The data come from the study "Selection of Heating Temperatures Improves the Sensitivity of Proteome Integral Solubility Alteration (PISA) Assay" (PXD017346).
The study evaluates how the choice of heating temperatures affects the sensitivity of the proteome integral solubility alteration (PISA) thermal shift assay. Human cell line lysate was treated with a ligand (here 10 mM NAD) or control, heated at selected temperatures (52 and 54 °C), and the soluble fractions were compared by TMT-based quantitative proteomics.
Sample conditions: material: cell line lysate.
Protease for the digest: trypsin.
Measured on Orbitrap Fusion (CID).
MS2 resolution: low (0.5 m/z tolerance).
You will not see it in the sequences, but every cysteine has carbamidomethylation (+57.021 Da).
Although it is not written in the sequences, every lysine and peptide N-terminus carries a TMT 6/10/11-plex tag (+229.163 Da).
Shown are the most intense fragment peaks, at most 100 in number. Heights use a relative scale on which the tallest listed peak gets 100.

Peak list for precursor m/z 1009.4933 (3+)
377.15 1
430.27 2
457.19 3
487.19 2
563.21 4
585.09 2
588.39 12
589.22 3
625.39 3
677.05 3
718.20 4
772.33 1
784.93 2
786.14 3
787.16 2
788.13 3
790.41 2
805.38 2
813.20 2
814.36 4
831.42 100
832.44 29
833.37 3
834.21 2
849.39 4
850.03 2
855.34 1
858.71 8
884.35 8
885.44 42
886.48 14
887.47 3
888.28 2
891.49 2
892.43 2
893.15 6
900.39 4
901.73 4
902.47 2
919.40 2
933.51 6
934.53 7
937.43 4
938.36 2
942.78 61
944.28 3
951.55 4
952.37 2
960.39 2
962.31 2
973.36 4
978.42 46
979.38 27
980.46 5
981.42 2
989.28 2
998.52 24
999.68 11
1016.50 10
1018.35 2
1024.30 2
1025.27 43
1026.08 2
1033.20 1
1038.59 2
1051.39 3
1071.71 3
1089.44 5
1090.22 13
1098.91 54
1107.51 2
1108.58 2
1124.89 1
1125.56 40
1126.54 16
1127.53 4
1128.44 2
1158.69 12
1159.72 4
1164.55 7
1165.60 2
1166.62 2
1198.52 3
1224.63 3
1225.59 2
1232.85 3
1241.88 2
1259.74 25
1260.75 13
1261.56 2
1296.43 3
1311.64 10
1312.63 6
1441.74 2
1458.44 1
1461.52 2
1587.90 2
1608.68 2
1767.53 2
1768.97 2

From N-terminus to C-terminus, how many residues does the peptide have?
26 residues long.

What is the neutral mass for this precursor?
3025.458 Da [(m/z − 1.00728) × 3].

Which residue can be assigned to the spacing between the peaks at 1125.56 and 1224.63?
The two peaks differ by 99.07; this matches valine (V), residue mass 99.07.

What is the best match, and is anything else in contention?
SLGTPTVICTPTEESVFFPGNGESDR 99%

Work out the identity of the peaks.
b2 = 430.27; b4 = 588.39; b4 isotope = 589.22; y8-17 = 814.36; y8 = 831.42; y8 isotope = 832.44; b14(2+) = 858.71; y16(2+) = 884.35; b7 = 885.44; b7 isotope = 886.48; b15-18(2+) = 893.15; b16-18(2+) = 942.78; b16(2+) = 951.55; y9-18 = 960.39; y9 = 978.42; y9 isotope = 979.38; b8 = 998.52; b8 isotope = 999.68; b17-18(2+) or b17-17(2+) = 1016.50; b17(2+) = 1025.27; y19(2+) = 1071.71; b18(2+) = 1098.91; y10 = 1125.56; y10 isotope = 1126.54; b9 = 1158.69; b9 isotope = 1159.72; b20-18(2+) = 1166.62; y11 = 1224.63; y11 isotope = 1225.59; b21(2+) = 1232.85; b10 = 1259.74; b10 isotope = 1260.75; y12 = 1311.64; y12 isotope = 1312.63